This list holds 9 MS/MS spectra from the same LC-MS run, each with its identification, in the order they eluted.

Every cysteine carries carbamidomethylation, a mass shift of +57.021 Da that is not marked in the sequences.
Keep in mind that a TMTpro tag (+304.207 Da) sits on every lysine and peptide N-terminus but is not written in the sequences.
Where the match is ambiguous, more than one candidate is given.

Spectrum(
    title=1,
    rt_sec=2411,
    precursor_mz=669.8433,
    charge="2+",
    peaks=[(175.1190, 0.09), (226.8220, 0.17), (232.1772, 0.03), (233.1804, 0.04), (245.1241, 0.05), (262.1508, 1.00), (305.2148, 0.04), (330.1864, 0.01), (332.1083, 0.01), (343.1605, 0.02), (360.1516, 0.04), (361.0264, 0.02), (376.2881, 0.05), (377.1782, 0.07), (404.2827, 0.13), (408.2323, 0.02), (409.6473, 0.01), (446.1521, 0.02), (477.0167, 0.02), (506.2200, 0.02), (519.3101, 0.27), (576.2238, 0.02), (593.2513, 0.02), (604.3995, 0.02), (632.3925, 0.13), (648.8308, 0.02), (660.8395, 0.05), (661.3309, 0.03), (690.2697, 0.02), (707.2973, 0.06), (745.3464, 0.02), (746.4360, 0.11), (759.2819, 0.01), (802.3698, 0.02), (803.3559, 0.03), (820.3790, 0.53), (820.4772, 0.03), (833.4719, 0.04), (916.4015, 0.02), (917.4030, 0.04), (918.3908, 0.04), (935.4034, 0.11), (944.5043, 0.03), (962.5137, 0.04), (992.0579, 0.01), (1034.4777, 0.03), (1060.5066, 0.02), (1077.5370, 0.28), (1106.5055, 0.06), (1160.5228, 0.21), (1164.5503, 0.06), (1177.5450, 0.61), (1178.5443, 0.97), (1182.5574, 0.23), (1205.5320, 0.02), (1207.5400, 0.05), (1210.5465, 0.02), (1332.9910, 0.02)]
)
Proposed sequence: VDINSEDSR [99%]
PTMs: only the fixed ones; Error: -2.0 ppm; Measured neutral mass: 1337.672 Da
Peak labels: y1 = 175.1190, y2-17 = 245.1241, y2 = 262.1508, cleaved tag = 305.2148, internal SED = 332.1083, internal DIN = 343.1605, y3-17 = 360.1516, a1 = 376.2881, y3 = 377.1782, b1 = 404.2827, internal NSED = 446.1521, y4 = 506.2200, b2 = 519.3101, y5-17 = 576.2238, y5 = 593.2513, a3 = 604.3995, b3 = 632.3925, parent-18^2+ = 660.8395, parent-17^2+ = 661.3309, y6-17 = 690.2697, y6 = 707.2973, b4 = 746.4360, y7-18 = 802.3698, y7-17 = 803.3559, y7 = 820.3790, b5 = 833.4719, y8-18 = 917.4030, y8 = 935.4034, b6-18 = 944.5043, b6 = 962.5137, b7-17 = 1060.5066, b7 = 1077.5370

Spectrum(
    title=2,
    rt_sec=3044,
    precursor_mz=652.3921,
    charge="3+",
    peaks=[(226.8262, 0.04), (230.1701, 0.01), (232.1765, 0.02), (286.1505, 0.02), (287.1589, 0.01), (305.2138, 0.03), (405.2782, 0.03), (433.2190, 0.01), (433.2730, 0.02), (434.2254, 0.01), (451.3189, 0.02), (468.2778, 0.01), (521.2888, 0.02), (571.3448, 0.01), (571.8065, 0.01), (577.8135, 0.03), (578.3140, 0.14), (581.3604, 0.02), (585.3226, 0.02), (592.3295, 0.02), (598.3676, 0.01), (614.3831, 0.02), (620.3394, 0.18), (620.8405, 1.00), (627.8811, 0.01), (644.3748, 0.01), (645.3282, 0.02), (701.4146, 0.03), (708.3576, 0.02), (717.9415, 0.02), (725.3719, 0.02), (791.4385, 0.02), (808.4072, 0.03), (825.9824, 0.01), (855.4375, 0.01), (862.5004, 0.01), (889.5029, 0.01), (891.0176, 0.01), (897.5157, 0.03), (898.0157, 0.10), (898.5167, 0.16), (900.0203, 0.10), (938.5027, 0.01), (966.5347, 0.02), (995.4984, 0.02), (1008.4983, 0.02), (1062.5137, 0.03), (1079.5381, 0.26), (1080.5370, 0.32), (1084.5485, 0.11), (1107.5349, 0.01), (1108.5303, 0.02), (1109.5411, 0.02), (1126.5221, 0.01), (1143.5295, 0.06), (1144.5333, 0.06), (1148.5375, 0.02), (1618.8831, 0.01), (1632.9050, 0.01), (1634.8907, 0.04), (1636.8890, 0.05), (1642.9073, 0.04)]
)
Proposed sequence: TDKTSLSYK [90%]
PTMs: only the fixed ones; Error: -0.6 ppm; Measured neutral mass: 1954.154 Da
Peak labels: cleaved tag = 305.2138, y1 = 451.3189, b2 = 521.2888, b5^2+ = 571.3448, y2 = 614.3831, b6^2+ = 627.8811, y3 = 701.4146, y7^2+ = 717.9415

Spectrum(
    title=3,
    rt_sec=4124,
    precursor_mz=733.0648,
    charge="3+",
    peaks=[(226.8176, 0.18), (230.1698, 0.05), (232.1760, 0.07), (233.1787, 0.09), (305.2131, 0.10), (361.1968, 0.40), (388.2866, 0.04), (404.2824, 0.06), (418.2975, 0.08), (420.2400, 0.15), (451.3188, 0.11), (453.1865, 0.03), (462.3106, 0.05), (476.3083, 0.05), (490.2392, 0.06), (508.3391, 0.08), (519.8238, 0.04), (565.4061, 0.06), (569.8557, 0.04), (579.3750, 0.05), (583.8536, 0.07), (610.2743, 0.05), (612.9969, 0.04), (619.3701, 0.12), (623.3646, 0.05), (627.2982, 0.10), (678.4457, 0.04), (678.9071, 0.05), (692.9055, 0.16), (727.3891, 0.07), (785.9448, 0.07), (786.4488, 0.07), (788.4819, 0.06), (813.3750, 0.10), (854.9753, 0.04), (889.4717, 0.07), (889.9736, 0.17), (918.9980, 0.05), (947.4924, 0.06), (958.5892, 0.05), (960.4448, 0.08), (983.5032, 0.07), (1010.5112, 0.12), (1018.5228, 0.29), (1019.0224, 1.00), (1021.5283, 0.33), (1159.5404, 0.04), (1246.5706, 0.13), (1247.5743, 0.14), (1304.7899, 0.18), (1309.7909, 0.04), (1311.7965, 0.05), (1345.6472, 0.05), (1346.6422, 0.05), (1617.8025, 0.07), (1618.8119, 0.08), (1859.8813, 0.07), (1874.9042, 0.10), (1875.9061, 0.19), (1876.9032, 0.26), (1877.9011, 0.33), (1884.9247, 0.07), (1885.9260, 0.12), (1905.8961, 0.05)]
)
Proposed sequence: DKVSQAFWHEWR [99%]
PTMs: only the fixed ones; Error: +0.0 ppm; Measured neutral mass: 2196.173 Da
Peak labels: cleaved tag = 305.2131, y2 = 361.1968, b1 = 420.2400, internal WHE = 453.1865, b3^2+ = 476.3083, y3 = 490.2392, b4^2+ = 519.8238, b5^2+ = 583.8536, y4-17 = 610.2743, b6^2+ = 619.3701, y4 = 627.2982, b7^2+ = 692.9055, parent-17^3+ = 727.3891, b8^2+ = 785.9448, b8^2+ isotope = 786.4488, y5 = 813.3750, y11^2+ = 889.4717, b10^2+ = 918.9980, y6 = 960.4448, y8 = 1159.5404, y9 = 1246.5706, y9 isotope = 1247.5743, y10 = 1345.6472, y10 isotope = 1346.6422

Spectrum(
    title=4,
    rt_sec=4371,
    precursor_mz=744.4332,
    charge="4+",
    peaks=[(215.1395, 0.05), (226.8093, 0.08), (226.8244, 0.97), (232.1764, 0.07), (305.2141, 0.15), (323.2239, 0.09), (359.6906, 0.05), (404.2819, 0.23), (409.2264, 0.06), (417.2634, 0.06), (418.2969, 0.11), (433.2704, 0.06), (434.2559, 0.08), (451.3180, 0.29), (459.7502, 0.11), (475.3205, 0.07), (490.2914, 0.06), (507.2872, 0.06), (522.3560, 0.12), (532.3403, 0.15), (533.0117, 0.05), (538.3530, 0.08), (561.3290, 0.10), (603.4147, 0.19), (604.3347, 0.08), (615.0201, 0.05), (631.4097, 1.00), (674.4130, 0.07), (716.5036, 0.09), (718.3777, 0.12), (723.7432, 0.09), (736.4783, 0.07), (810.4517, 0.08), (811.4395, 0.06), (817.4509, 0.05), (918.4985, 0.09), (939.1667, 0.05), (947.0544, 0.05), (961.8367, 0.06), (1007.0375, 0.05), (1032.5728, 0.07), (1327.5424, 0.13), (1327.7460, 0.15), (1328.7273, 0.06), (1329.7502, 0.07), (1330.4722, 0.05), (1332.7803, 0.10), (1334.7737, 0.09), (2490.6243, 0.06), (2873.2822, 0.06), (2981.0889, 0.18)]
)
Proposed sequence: QGNNVTLQGVNDKVYTLAK [90%]
PTMs: only the fixed ones; Error: -1.1 ppm; Measured neutral mass: 2973.704 Da
Peak labels: cleaved tag = 305.2141, b1 = 433.2704, y1 = 451.3180, b2 = 490.2914, y2 = 522.3560, b3 = 604.3347, b4 = 718.3777, y4 = 736.4783, b5 = 817.4509, b6 = 918.4985

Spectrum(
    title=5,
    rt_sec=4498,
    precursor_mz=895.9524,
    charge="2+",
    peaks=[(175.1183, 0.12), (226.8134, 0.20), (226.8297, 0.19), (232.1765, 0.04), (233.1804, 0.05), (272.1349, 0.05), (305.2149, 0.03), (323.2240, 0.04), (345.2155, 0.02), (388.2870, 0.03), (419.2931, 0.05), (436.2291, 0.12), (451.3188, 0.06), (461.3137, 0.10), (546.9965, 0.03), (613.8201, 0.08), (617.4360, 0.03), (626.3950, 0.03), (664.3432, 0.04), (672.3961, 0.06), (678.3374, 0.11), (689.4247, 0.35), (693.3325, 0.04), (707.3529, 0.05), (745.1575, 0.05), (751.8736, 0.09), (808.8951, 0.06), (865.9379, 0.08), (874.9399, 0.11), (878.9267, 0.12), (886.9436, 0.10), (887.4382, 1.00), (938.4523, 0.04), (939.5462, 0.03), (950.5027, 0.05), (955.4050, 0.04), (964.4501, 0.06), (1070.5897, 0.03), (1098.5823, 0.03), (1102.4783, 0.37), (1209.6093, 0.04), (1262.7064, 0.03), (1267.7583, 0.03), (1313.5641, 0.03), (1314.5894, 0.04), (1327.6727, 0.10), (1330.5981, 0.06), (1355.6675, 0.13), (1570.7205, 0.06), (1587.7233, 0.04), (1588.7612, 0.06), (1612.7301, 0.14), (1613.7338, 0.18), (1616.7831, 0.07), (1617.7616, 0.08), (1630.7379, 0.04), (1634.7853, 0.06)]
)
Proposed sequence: RLDFMMQEFNR [99%]
PTMs: only the fixed ones; Error: -1.4 ppm; Measured neutral mass: 1789.890 Da
Peak labels: y1 = 175.1183, y2-17 = 272.1349, cleaved tag = 305.2149, y3 = 436.2291, b1 = 461.3137, b7^2+ = 613.8201, b3-17 = 672.3961, b8^2+ = 678.3374, b3 = 689.4247, y5 = 693.3325, b9^2+ = 751.8736, b10^2+ = 808.8951, parent-18^2+ = 886.9436, parent-17^2+ = 887.4382, b5-17 = 950.5027, y7 = 955.4050, b6 = 1098.5823, y8 = 1102.4783, b7-17 = 1209.6093, y10-17 = 1313.5641, a8 = 1327.6727, y10 = 1330.5981, b8 = 1355.6675, b10 = 1616.7831

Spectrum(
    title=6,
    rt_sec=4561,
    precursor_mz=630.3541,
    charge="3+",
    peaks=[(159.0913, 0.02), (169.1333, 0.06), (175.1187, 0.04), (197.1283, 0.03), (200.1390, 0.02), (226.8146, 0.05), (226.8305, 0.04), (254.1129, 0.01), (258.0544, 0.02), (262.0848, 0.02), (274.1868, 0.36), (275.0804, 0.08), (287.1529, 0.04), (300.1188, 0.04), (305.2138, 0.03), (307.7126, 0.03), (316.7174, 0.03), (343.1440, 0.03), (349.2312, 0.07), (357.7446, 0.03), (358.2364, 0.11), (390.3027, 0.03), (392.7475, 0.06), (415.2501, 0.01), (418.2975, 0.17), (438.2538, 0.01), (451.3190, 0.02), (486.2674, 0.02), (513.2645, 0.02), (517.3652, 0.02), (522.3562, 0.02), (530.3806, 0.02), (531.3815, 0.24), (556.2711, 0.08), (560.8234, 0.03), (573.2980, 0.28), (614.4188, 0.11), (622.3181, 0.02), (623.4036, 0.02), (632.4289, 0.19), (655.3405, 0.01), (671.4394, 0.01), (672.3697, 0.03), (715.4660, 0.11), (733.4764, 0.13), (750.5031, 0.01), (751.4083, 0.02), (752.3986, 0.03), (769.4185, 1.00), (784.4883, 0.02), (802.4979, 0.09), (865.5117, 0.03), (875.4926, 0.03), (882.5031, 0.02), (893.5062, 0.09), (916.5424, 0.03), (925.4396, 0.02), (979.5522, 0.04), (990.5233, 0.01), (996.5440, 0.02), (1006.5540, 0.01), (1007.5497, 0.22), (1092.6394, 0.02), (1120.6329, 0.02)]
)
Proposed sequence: LLTTCNIPVPSDVR [99%]
PTMs: only the fixed ones; Error: -0.4 ppm; Measured neutral mass: 1888.040 Da
Peak labels: internal PV-28 = 169.1333, y1 = 175.1187, internal PV = 197.1283, internal TC = 262.0848, y2 = 274.1868, internal CN = 275.0804, y5^2+ = 287.1529, internal PSD = 300.1188, cleaved tag = 305.2138, a1 = 390.3027, b1 = 418.2975, b2 = 531.3815, y5-17 = 556.2711, y5 = 573.2980, b3-18 = 614.4188, b3 = 632.4289, y6-17 = 655.3405, y6 = 672.3697, b4-18 = 715.4660, b4 = 733.4764, y7-18 = 751.4083, y7-17 = 752.3986, y7 = 769.4185, a5 = 865.5117, b5-18 = 875.4926, y8 = 882.5031, b5 = 893.5062, a6 = 979.5522, b6-17 = 990.5233, y9 = 996.5440, b6 = 1007.5497, a7 = 1092.6394, b7 = 1120.6329

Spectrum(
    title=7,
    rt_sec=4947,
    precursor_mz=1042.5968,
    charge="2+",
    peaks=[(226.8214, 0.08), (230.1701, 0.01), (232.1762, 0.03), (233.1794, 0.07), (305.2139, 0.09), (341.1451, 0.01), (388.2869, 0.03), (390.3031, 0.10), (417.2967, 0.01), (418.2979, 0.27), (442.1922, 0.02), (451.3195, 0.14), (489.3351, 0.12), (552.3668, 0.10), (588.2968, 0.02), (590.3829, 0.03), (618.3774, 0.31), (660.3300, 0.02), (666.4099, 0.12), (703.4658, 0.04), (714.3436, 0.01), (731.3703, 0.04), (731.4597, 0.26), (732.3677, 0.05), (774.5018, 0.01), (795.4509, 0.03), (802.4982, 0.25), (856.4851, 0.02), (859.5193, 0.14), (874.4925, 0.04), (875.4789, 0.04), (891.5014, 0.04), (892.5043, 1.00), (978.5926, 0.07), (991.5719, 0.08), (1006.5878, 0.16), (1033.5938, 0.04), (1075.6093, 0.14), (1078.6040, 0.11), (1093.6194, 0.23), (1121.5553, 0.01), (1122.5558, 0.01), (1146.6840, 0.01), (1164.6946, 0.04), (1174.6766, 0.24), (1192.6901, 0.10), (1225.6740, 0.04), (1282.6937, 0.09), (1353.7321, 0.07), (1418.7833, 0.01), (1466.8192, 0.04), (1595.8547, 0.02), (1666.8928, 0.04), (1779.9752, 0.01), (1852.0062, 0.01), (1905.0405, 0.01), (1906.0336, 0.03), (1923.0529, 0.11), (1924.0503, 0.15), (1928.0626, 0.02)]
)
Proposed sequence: IAELAGFSVPENTK [99%]
PTMs: only the fixed ones; Error: -1.0 ppm; Measured neutral mass: 2083.179 Da
Peak labels: cleaved tag = 305.2139, internal PEN = 341.1451, a1 = 390.3031, b1 = 418.2979, internal PENT = 442.1922, y1 = 451.3195, b2 = 489.3351, y2 = 552.3668, a3 = 590.3829, b3 = 618.3774, y3 = 666.4099, a4 = 703.4658, b4 = 731.4597, a5 = 774.5018, y4 = 795.4509, b5 = 802.4982, b6 = 859.5193, y5-18 = 874.4925, y5-17 = 875.4789, y5 = 892.5043, a7 = 978.5926, y6 = 991.5719, b7 = 1006.5878, parent-18^2+ = 1033.5938, b8-18 = 1075.6093, y7 = 1078.6040, b8 = 1093.6194, a9 = 1164.6946, b9-18 = 1174.6766, b9 = 1192.6901, y8 = 1225.6740, y9 = 1282.6937, y10 = 1353.7321, b11 = 1418.7833, y11 = 1466.8192, y12 = 1595.8547, y13 = 1666.8928

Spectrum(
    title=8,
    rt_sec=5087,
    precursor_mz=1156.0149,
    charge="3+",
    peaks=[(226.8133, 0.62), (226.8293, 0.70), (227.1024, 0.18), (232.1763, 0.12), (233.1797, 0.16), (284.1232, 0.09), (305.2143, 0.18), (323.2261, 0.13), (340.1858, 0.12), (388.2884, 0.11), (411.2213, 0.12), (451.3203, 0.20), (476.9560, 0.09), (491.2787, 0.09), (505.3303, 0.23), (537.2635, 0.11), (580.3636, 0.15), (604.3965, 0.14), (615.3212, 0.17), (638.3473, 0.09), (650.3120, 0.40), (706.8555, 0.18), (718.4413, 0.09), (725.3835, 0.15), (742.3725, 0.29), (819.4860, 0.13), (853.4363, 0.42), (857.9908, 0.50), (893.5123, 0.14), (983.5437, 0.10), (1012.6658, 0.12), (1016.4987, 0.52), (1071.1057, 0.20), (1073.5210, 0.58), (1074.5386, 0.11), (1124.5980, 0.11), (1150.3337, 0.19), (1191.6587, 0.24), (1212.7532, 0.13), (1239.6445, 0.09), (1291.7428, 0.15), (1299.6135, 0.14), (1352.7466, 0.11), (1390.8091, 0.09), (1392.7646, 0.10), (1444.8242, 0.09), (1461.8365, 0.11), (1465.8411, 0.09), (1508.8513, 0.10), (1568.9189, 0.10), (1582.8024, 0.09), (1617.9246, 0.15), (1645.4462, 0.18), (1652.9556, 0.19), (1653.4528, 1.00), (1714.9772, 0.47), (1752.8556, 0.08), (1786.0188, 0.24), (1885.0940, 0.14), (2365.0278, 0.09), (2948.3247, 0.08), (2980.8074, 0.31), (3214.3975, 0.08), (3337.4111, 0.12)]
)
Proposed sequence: SLVNTYQEILKNELAEKEK [99%]
PTMs: only the fixed ones; Error: -0.2 ppm; Measured neutral mass: 3465.023 Da
Peak labels: cleaved tag = 305.2143, y1 = 451.3203, b2 = 505.3303, y2 = 580.3636, b3 = 604.3965, b4 = 718.4413, b5 = 819.4860, y3 = 1012.6658, b13^2+ = 1071.1057, parent-17^3+ = 1150.3337, y5 = 1212.7532, b8 = 1239.6445, b9 = 1352.7466, b10 = 1465.8411, y8 = 1568.9189

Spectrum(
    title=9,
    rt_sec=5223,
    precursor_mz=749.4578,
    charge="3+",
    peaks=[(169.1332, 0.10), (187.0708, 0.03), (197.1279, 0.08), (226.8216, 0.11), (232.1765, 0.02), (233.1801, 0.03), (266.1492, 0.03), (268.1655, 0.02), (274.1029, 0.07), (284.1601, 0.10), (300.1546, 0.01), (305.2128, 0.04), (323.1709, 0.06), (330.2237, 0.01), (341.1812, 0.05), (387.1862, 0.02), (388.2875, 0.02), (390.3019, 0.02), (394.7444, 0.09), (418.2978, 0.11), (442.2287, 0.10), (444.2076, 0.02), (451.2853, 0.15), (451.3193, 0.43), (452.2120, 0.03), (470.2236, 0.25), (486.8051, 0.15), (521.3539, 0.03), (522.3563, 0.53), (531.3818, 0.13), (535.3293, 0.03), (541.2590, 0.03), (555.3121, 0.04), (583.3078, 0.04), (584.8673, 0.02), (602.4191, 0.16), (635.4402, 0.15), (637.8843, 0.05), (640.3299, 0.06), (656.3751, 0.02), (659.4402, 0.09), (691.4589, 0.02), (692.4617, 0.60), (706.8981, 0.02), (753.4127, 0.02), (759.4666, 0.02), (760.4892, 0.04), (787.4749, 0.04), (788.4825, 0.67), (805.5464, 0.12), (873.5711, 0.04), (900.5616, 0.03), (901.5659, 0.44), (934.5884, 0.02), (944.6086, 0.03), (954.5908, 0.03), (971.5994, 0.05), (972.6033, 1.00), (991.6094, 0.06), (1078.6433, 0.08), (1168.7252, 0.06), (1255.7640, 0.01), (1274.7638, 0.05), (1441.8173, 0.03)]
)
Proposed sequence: LLAGELAPVSGEIGLAK [99%]
PTMs: only the fixed ones; Error: -1.2 ppm; Measured neutral mass: 2245.352 Da
Peak labels: internal PV-28 = 169.1332, internal GE = 187.0708, internal PV = 197.1279, internal PVS-18 = 266.1492, internal APV = 268.1655, internal SGE = 274.1029, internal PVS = 284.1601, internal GEL = 300.1546, cleaved tag = 305.2128, internal PVSG = 341.1812, internal SGEI = 387.1862, a1 = 390.3019, b1 = 418.2978, y1 = 451.3193, internal PVSGE = 470.2236, y2 = 522.3563, b2 = 531.3818, internal PVSGEI = 583.3078, b3 = 602.4191, y3 = 635.4402, y10^2+ = 637.8843, b4 = 659.4402, y4 = 692.4617, a5 = 760.4892, b5 = 788.4825, y5 = 805.5464, a6 = 873.5711, b6 = 901.5659, y6 = 934.5884, a7 = 944.6086, b7-18 = 954.5908, b7 = 972.6033, y7 = 991.6094, y8 = 1078.6433, b9 = 1168.7252, b10 = 1255.7640, y10 = 1274.7638, b12 = 1441.8173

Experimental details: Proteins were proteolysed with trypsin. The spectra were recorded on Orbitrap Fusion Lumos.